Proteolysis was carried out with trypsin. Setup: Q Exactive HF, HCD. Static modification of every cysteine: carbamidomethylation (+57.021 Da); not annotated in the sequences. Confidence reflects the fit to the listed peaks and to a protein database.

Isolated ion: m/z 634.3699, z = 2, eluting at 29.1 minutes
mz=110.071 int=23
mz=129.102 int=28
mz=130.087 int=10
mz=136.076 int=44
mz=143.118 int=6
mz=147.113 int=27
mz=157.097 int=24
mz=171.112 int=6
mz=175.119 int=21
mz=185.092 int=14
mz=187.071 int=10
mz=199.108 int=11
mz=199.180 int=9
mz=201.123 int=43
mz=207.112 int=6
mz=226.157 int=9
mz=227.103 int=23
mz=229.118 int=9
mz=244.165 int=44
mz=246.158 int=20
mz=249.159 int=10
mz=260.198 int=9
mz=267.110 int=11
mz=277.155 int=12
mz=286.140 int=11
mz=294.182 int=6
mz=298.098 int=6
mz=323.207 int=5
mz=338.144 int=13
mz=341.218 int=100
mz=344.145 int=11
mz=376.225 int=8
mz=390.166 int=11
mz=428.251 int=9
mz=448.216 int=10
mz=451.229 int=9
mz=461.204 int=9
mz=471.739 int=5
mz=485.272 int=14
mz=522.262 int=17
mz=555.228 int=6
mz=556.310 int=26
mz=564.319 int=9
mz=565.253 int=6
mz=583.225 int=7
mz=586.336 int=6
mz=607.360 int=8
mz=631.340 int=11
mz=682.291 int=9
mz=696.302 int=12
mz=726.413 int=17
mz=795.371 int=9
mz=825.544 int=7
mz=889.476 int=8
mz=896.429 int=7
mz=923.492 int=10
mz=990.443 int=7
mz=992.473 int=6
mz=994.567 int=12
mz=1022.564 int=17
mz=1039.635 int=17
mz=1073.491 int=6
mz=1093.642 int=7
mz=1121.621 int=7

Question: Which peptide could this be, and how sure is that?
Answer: DIDVIRPNVVK
Match probability: 0.99

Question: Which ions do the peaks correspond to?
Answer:
201.123: a2
129.102: y1-H2O
147.113: y1
1022.564: b9
1039.635: y9
994.567: a9
344.145: b3
923.492: b8
130.087: y1-NH3
229.118: b2
1093.642: a10
825.544: y7
1121.621: b10

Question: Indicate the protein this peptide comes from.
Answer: Small ribosomal subunit protein bS6m (MRPS6, P82931), residues 85 to 95.

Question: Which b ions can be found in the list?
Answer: b2, b3, b8, b9 and b10.

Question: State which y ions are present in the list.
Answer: y1, y7 and y9.